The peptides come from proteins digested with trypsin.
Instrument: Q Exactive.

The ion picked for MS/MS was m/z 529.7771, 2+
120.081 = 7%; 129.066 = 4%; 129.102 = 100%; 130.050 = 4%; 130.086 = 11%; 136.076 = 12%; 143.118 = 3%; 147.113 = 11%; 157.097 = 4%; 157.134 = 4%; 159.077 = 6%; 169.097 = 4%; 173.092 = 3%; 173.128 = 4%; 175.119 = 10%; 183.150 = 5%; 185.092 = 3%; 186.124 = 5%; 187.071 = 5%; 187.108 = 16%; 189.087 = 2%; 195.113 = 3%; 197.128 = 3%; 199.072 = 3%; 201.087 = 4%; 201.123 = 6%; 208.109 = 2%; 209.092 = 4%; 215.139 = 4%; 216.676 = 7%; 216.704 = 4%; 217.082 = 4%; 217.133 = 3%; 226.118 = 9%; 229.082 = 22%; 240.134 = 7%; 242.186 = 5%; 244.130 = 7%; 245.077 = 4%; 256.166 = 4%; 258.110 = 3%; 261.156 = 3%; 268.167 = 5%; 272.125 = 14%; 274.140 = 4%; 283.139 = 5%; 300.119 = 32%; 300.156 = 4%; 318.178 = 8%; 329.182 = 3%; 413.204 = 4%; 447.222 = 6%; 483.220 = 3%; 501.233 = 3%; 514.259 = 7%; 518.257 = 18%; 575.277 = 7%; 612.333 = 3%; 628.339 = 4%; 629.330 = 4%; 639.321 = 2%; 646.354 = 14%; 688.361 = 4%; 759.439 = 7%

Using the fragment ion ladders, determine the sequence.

With m/z 529.7771 and charge 2+, the precursor has a neutral mass of 1057.540 Da.

y series | from C-terminus | start H2O + H+ (19.018):
y1 147.113: +128.095 = K
y2 261.156: +114.043 = N
y3 318.178: +57.022 = G
y4 447.222: +129.044 = E
y5 518.257: +71.035 = A
y6 646.354: +128.097 = K
y7 759.439: +113.085 = L/I
From: last y ion; to: whole peptide (MH+); difference: 299.11 = a gap, left open

b series (read from the N-terminus; start 1.007, a proton):
b2 229.082: +228.075 = perhaps M + P, or N + N (order unknown)
b3 300.119: +71.037 = A
b4 413.204: +113.085 = L/I
b6 612.333: +199.129 = perhaps A + K (order unknown)

The steps fix <gap 228.075>ALKAEGNK, where a mass stands for residues that they leave open. Any L could be I.

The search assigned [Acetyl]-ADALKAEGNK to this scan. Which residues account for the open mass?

The gap of 228.075 is [Acetyl]-AD, calculated 228.075.
The whole peptide comes to 1057.540 Da, against 1057.540 measured.

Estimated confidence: very strong, 99%
Peaks accounted for:
147.113	y1
261.156	y2
318.178	y3
447.222	y4
518.257	y5
646.354	y6
759.439	y7
229.082	b2
300.119	b3
413.204	b4
612.333	b6
129.102	y1-H2O
130.086	y1-NH3
244.130	y2-NH3
501.233	y5-NH3
628.339	y6-H2O
629.330	y6-NH3
201.087	a2
272.125	a3
258.110	int. AEG
300.156	int. DAL
329.182	int. KAE